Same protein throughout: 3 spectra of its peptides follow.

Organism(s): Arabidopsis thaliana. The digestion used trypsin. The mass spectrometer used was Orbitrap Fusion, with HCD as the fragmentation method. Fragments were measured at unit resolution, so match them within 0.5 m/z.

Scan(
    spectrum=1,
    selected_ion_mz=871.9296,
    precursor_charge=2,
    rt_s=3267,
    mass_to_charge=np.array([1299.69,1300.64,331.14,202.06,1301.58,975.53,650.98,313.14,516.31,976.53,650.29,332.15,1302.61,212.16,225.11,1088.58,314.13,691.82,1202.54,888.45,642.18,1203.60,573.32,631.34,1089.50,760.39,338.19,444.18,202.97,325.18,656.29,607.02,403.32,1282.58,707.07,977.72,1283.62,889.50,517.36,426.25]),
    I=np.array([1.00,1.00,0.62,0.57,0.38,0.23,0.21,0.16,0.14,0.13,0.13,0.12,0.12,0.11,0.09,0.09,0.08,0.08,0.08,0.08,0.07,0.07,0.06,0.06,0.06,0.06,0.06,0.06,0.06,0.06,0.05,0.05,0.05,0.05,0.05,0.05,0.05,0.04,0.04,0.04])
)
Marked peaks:
1299.69 y11
1300.64 y11 iso1
331.14 b3
202.06 b2
975.53 y8
313.14 b3-H2O
516.31 y4
976.53 y8 iso1
650.29 y11++
1088.58 y9
1202.54 y10
888.45 y7
1203.60 y10 iso1
631.34 y5
1089.50 y9 iso1
760.39 y6
444.18 b4
403.32 y3
1282.58 y11-NH3
707.07 y12++
1283.62 y11-NH3 iso1
889.50 y7 iso1
517.36 y4 iso1
426.25 b4-H2O
Likeliest peptide: NSEIPNLSQEDIVER
P(correct): 99%
Other possibilities: none

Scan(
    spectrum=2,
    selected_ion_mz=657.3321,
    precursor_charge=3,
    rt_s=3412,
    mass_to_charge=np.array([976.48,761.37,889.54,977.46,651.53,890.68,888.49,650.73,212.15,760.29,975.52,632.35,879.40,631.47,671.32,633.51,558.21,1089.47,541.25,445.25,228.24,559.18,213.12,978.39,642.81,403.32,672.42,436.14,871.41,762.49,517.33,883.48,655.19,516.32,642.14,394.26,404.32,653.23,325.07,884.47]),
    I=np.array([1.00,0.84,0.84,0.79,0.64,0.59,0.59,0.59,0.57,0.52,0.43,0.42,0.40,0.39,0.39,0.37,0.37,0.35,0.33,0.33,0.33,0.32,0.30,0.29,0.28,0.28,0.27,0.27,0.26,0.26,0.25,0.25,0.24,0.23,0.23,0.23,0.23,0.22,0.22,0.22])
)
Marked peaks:
889.54 b16-H2O++
651.53 parent-H2O+++
888.49 y7
650.73 y11++
760.29 y6
975.52 y8
631.47 y5
671.32 b6
558.21 b5
228.24 b2
403.32 y3
871.41 y7-NH3
516.32 y4
653.23 b6-H2O
325.07 b3-NH3
Likeliest peptide: INNSEIPNLSQEDIVER
P(correct): 99%
Other possibilities: none

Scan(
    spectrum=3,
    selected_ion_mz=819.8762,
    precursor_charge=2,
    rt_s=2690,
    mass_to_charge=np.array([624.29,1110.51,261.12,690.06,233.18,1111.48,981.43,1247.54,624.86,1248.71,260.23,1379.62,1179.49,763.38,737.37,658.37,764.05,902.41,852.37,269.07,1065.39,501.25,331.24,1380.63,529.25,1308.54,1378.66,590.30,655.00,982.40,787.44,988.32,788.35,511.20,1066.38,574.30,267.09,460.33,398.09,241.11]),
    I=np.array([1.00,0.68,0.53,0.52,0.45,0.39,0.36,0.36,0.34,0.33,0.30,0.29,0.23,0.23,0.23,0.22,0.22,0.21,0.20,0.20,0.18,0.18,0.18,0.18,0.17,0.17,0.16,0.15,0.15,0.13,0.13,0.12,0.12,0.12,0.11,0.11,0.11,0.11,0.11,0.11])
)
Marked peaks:
624.29 y10++
1110.51 y9
261.12 b2
690.06 y11++
233.18 a2
1111.48 y9 iso1
981.43 y8
1247.54 y10
1248.71 y10 iso1
260.23 y2
1379.62 b11
1179.49 b9
763.38 y12++
737.37 y6
658.37 b5
902.41 b7
852.37 y7
1065.39 b8
501.25 a4
331.24 y3
1380.63 b11 iso1
529.25 b4
1308.54 b10
1378.66 y11
590.30 b9++
655.00 b10++
982.40 y8 iso1
787.44 b6
511.20 b4-H2O
1066.38 b8 iso1
574.30 y5
460.33 y4
Likeliest peptide: IFMHEEDYNEALK
P(correct): 99%
Other possibilities: none

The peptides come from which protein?
Coatomer subunit epsilon-1 (At1g30630, Q9SA78).

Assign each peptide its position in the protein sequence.
INNSEIPNLSQEDIVER (26-42), NSEIPNLSQEDIVER (28-42), IFMHEEDYNEALK (116-128).

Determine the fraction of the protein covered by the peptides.
Coverage by residue: 30 of 292 (10%).